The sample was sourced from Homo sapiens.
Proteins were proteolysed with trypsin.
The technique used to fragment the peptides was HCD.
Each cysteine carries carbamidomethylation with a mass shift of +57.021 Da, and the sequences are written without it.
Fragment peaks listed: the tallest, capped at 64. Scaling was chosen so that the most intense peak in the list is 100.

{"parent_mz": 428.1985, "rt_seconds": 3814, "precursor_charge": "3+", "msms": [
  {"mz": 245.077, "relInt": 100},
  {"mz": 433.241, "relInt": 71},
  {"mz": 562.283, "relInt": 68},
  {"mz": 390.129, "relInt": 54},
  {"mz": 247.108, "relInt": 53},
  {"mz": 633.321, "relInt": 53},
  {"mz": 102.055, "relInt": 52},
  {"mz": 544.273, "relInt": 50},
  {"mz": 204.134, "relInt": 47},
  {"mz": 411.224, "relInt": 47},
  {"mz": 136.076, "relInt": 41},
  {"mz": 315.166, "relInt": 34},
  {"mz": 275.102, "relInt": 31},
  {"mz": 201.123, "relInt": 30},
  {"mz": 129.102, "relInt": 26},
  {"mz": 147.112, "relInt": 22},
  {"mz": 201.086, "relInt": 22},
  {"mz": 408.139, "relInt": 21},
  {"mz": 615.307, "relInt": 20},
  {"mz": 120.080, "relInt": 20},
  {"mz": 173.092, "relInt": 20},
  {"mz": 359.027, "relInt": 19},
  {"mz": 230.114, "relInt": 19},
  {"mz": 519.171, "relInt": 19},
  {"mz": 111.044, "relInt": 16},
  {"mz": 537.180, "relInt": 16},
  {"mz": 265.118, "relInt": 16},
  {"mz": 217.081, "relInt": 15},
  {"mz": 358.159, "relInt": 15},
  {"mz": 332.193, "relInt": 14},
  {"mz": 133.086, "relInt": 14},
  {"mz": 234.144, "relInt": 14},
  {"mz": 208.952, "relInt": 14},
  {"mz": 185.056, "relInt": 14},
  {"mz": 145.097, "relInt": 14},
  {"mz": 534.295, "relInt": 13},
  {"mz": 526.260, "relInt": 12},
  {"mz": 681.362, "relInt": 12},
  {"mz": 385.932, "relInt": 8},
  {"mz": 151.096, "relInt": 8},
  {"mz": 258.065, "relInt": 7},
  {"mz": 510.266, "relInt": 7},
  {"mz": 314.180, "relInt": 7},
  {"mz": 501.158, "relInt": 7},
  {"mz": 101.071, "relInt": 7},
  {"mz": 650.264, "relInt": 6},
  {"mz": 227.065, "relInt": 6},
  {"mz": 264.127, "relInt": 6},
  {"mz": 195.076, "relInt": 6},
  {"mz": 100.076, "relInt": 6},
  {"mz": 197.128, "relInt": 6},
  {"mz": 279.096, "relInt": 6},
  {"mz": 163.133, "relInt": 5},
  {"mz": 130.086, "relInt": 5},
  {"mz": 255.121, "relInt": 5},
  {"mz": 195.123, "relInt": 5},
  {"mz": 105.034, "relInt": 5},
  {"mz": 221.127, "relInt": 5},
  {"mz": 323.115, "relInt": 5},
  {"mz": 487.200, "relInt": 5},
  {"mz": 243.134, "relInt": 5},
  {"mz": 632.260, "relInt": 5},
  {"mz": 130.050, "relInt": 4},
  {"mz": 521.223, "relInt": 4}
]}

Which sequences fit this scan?
EYDELAETQGK
How sure: very high, 99%

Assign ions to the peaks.
101.071: Imm-Q | 102.055: a1 | 129.102: y1-H2O | 130.086: y1-NH3 | 136.076: Imm-Y | 147.112: y1 | 173.092: int. AE-CO | 201.086: int. AE | 204.134: y2 | 217.081: int. DE-CO | 227.065: int. DE-H2O | 230.114: int. TQ | 243.134: int. EL | 245.077: int. DE | 265.118: a2 | 275.102: b2-H2O | 279.096: int. YD | 314.180: y3-H2O | 315.166: y3-NH3 | 332.193: y3 | 358.159: int. DEL | 390.129: b3-H2O | 408.139: b3 | 433.241: y4 | 519.171: b4-H2O | 521.223: int. YDEL | 537.180: b4 | 544.273: y5-H2O | 562.283: y5 | 615.307: y6-H2O | 632.260: b5-H2O | 633.321: y6 | 650.264: b5